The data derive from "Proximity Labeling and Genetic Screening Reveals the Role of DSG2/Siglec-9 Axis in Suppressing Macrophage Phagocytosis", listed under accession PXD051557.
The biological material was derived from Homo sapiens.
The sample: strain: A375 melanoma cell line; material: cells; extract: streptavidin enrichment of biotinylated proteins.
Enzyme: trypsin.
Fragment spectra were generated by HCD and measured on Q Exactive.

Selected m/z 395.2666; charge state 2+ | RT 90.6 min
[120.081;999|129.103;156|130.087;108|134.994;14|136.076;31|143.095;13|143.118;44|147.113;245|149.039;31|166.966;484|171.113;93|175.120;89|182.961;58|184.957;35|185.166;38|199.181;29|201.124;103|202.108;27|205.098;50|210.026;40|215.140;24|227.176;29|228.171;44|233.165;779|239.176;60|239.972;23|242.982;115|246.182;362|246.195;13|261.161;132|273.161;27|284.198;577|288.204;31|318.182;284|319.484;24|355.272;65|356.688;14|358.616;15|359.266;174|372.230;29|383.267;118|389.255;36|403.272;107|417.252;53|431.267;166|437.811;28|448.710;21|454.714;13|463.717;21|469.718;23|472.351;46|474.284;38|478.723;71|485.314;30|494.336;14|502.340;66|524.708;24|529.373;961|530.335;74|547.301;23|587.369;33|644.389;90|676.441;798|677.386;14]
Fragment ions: 147.113 = y1 | 246.182 = y2 | 359.266 = y3 | 472.351 = y4 | 529.373 = y5 | 676.441 = y6 | 261.161 = b2 | 318.182 = b3 | 431.267 = b4 | 129.103 = y1-H2O | 130.087 = y1-NH3 | 228.171 = y2-H2O | 233.165 = a2 | 403.272 = a4 | 143.118 = int GL-CO | 171.113 = int GL | 199.181 = int LL-CO | 205.098 = int FG | 227.176 = int LL | 284.198 = int GLL | 383.267 = int GLLV | 120.081 = imm F
Sequence: LFGLLVK - 99%
PTMs: none
Elemental formula: C40H68N8O8
Precursor mass error: +3.3 ppm
Share of listed intensity explained: 75%
Cleavages seen: 6 of 6
Order not fixed by the main ion series: none